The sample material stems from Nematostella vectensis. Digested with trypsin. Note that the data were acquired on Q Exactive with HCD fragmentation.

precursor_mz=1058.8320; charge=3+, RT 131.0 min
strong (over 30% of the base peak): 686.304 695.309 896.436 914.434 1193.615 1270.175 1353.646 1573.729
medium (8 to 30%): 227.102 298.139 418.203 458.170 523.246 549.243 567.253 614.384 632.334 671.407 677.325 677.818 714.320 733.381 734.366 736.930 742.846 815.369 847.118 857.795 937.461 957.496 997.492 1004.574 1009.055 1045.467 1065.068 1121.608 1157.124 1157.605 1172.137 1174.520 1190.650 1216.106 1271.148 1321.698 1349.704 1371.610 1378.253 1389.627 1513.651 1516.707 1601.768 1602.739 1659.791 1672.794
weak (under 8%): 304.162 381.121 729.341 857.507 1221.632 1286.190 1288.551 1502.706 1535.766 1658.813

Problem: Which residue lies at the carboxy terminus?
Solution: Arginine (R)

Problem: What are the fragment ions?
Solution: [(304.162, "y2"), (381.121, "internal-GYC[Carbamidomethyl]"), (418.203, "y3"), (523.246, "b9++"), (549.243, "b5-H2O"), (567.253, "b5"), (632.334, "y5"), (677.325, "y11++"), (686.304, "b12-H2O++"), (695.309, "b12++"), (714.320, "b6"), (733.381, "y6"), (742.846, "b13-H2O++"), (815.369, "b7"), (896.436, "y7"), (914.434, "b8"), (997.492, "y8"), (1045.467, "b9"), (1174.520, "b10"), (1193.615, "y10"), (1288.551, "b11"), (1353.646, "y11"), (1371.610, "b12-H2O"), (1502.706, "b13"), (1516.707, "y12"), (1573.729, "y13"), (1601.768, "b14"), (1672.794, "y14")]

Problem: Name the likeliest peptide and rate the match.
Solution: HENSVFTVMENTLVGYC[Carbamidomethyl]PVTYTTLNER
Probability correct: 0.99